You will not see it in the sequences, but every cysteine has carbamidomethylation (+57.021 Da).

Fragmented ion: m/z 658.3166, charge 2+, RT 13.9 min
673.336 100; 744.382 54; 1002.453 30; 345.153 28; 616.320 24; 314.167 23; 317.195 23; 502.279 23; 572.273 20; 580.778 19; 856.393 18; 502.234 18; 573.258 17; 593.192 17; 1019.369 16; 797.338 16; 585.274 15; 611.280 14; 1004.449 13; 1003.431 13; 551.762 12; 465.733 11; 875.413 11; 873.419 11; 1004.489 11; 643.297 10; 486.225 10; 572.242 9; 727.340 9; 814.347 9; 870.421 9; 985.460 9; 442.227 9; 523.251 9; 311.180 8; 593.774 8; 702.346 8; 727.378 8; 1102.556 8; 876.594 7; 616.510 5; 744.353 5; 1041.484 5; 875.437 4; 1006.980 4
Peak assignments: 314.17 = b(3), 317.20 = y(3), 502.28 = y(5), 616.32 = y(6), 643.30 = b(6), 673.34 = y(7), 727.34 = y(8)-NH3, 744.38 = y(8), 797.34 = b(8)-NH3, 814.35 = b(8), 856.39 = y(9)-NH3, 873.42 = y(9), 1002.45 = y(10)
Leading candidate: VDVEEAGNGQAAR
Confidence in the match: high, 99%
Formula: C52H86N18O22; Mass error: +1.7 ppm; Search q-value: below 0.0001; Protein match: Sensory/regulatory protein RpfC (CCNA_02752, A0A0H3CD08); Protein positions: 461-473; Taxon: Caulobacter vibrioides; Measured neutral mass: 1314.619 Da; Order not fixed by the main ion series: V1-V3, G9-Q10, A11-R13

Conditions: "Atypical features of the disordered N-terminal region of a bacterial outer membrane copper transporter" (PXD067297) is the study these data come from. The sample was prepared from Caulobacter vibrioides NA1000. The protein sample was treated with trypsin for digestion. The instrument in this experiment was timsTOF Pro.